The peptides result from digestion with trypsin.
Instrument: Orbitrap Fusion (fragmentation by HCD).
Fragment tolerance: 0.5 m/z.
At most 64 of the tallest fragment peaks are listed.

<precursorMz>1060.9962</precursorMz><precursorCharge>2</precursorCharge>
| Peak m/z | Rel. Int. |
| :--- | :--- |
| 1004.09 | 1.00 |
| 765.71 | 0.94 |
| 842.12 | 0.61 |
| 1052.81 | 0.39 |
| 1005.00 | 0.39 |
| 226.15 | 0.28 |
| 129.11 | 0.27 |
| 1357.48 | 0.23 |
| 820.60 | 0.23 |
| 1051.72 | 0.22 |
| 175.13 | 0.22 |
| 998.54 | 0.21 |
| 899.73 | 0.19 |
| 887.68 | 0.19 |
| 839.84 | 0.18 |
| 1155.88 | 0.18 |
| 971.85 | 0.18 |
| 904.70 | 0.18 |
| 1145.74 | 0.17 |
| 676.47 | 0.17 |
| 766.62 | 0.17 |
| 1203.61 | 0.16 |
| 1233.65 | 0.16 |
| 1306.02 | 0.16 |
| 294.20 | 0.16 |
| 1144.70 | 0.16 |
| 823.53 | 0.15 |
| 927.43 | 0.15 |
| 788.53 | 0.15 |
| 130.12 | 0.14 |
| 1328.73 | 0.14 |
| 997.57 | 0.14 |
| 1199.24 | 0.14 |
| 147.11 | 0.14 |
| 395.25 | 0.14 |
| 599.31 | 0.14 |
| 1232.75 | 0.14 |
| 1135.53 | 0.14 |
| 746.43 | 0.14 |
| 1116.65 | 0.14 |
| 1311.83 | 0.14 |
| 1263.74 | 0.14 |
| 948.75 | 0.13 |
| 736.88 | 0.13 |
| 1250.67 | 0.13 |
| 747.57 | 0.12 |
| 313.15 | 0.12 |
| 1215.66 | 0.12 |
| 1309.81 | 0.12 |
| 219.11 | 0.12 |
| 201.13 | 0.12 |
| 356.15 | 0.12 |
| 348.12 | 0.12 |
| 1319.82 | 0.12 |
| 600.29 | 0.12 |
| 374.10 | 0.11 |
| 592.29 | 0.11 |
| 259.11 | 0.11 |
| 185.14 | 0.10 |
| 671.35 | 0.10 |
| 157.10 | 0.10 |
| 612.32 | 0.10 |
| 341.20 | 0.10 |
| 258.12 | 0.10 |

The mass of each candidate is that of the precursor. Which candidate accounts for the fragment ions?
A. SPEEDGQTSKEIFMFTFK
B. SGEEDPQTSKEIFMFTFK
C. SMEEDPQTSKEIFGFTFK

The answer is C. Per candidate, the matched b and y ions number 7 for A, 4 for B and 13 for C.

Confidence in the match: 0.99
Identified fragments:
y1-H2O: 129.11
y1: 147.11
b2-H2O: 201.13
b2: 219.11
y2: 294.20
b3: 348.12
y3: 395.25
b5: 592.29
y5: 599.31
b6-H2O: 671.35
y6: 746.43
y13(2+): 765.71
y15(2+): 887.68
precursor-NH3(2+): 1052.81
y9: 1116.65
y10: 1203.61
b12-H2O: 1357.48